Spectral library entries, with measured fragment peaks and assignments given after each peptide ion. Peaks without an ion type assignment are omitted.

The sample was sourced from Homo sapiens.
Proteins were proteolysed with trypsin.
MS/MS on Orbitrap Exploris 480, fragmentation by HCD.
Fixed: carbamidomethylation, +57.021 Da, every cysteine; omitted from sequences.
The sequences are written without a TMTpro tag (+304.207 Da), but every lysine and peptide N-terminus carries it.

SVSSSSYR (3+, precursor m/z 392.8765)
136.075	48	immonium Y
158.092	28	y1-NH3+
175.119	70	y1+
305.214	25	cleaved tag
321.155	23	y2-NH3+
338.181	16	y2+
364.251	100	a1+
425.213	51	y3+
512.245	59	y4+
599.277	59	y5+
668.298	26	y6-H2O+
Estimated confidence: confident

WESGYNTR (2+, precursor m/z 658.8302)
136.075	61	immonium Y
158.092	27	y1-NH3+
159.091	16	immonium W
175.119	98	y1+
259.140	18	y2-NH3+
276.166	17	y2+
305.214	35	cleaved tag
373.183	36	y3-NH3+
491.293	34	b1+
610.292	23	y5+
620.335	26	b2+
697.325	100	y6+
707.366	16	b3+
764.388	57	b4+
826.367	39	y7+
927.451	35	b5+
1041.495	19	b6+
Estimated confidence: confident

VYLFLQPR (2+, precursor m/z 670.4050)
120.081	100	immonium F
136.076	46	immonium Y
175.118	43	y1+
255.145	35	y2-NH3+
272.171	29	y2+
305.214	36	cleaved tag
376.288	13	a1+
404.282	27	b1+
567.343	16	b2+
680.429	29	b3+
773.468	11	y6+
827.497	30	b4+
936.525	16	y7+
Estimated confidence: confident

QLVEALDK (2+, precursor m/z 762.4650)
305.214	42	cleaved tag
405.278	10	a1+
433.272	50	b1+
451.319	100	y1+
518.361	8	a2+
546.357	40	b2+
566.346	52	y2+
679.431	15	y3+
750.467	19	y4+
774.466	46	b4+
845.503	44	b5+
958.589	25	b6+
978.579	14	y6+
1073.614	24	b7+
1091.667	9	y7+
Estimated confidence: confident

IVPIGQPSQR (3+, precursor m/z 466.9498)
158.092	4	y1-NH3+
175.119	15	y1+
183.149	16	PI-CO internal
186.087	5	GQ internal
211.144	5	PI internal
244.134	8	y4++
305.214	14	cleaved tag
390.209	9	y3+
390.303	12	a1+
418.298	50	b1+
470.234	7	y4-NH3+
487.262	32	y4+
517.366	100	b2+
672.341	27	y6+
785.425	4	y7+
Estimated confidence: confident